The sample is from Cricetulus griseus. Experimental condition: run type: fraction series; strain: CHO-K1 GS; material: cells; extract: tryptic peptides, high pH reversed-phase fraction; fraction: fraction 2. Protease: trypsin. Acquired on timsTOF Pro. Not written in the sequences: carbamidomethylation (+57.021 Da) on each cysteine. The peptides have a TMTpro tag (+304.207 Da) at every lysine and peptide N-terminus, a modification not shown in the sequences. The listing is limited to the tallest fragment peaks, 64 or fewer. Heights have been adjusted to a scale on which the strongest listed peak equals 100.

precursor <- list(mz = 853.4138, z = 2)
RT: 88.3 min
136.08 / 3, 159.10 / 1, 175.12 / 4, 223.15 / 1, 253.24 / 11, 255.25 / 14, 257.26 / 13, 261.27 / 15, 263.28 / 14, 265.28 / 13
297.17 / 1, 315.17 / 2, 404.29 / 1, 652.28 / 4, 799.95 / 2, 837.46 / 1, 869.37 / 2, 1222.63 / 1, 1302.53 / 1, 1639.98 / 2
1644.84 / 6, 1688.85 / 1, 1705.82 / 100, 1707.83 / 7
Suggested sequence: VVYGDTDSVMCR (fairly high, 90%)
Chemical formula: C65[13C]7H117N17[15N]2O24S2; Calculated monoisotopic mass: 1704.8136 Da; Order not fixed by the main ion series: V2-D7, S8-C11
Ion assignments:
  175.12 y1
  652.28 y5
  1302.53 y11
  404.29 b1
  1222.63 b9-H2O
  1705.82 precursor
  136.08 Y immonium